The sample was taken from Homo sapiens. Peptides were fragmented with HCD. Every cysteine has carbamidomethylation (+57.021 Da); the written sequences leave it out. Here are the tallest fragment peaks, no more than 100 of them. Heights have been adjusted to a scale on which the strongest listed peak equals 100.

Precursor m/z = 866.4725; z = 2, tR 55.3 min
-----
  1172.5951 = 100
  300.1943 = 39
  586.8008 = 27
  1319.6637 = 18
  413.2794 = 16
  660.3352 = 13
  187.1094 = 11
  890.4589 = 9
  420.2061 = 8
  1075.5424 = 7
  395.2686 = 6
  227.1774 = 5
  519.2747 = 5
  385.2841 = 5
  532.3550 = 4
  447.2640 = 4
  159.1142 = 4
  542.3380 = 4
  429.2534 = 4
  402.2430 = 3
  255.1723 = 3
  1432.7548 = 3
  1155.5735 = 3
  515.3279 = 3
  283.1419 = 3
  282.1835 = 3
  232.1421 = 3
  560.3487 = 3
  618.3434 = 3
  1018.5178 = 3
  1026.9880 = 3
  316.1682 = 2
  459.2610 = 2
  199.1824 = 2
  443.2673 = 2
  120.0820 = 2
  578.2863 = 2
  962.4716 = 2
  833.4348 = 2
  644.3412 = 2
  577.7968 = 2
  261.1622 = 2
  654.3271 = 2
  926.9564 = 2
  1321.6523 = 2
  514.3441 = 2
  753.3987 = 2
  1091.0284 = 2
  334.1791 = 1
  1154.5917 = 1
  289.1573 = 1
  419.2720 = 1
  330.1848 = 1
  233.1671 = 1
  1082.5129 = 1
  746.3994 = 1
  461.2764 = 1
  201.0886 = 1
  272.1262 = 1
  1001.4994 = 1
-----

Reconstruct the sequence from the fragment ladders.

Precursor record: m/z 866.4725 | charge 2+ | neutral mass 1730.930 Da.

The y series is read from the C-terminus and starts from water plus a proton (19.018):
y2 232.1421: +213.1243 = a gap that may be G + R, or N + V (this step gives no order)
y4 420.2061: +188.0640 = a gap that may be G + M, or S + T (this step gives no order)
y5 519.2747: +99.0686 = V
y6 618.3434: +99.0687 = V
y7 746.3994: +128.0560 = Q
y8 833.4348: +87.0354 = S
y9 890.4589: +57.0241 = G
y10 1018.5178: +128.0589 = Q
y11 1075.5424: +57.0246 = G
y12 1172.5951: +97.0527 = P
y13 1319.6637: +147.0686 = F
y14 1432.7548: +113.0911 = L/I
Between the last y ion and the whole peptide (MH+): 299.18 = a gap that may be L/I + W (this step gives no order)

b series, N-terminal residue first, counted from a proton (1.007):
b2 187.1094: +186.1021 = a gap that may be S + V (this step gives no order)
b3 300.1943: +113.0849 = L/I
b4 413.2794: +113.0851 = L/I
b5 560.3487: +147.0693 = F

So far the sequence reads [186.1021 Da]LLFPGQGSQVV[188.0640 Da][213.1243 Da], with masses in place of the unread parts. Each L may be isoleucine.

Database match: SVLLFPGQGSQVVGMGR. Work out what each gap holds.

- SV: calculated 186.100, observed 186.1021
- GM: calculated 188.062, observed 188.0640
- GR: calculated 213.123, observed 213.1243
Whole peptide: calculated 1730.914 Da, measured 1730.930.

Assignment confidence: confident
Assigned peaks: 120.08 [F immonium], 159.11 [a(2)], 187.11 [b(2)], 199.18 [internal LL-CO], 227.18 [internal LL], 232.14 [y(2)], 233.17 [internal LF-CO], 261.16 [internal LF], 282.18 [b(3)-H2O], 283.14 [internal PGQ], 300.19 [b(3)], 385.28 [a(4)], 395.27 [b(4)-H2O], 413.28 [b(4)], 420.21 [y(4)], 519.27 [y(5)], 532.36 [a(5)], 542.34 [b(5)-H2O], 560.35 [b(5)], 577.80 [y(12)-H2O(2+)], 578.29 [y(12)-NH3(2+)], 586.80 [y(12)(2+)], 618.34 [y(6)], 660.34 [y(13)(2+)], 746.40 [y(7)], 833.43 [y(8)], 890.46 [y(9)], 1001.50 [y(10)-NH3], 1018.52 [y(10)], 1075.54 [y(11)], 1154.59 [y(12)-H2O], 1155.57 [y(12)-NH3], 1172.60 [y(12)], 1319.66 [y(13)], 1432.75 [y(14)]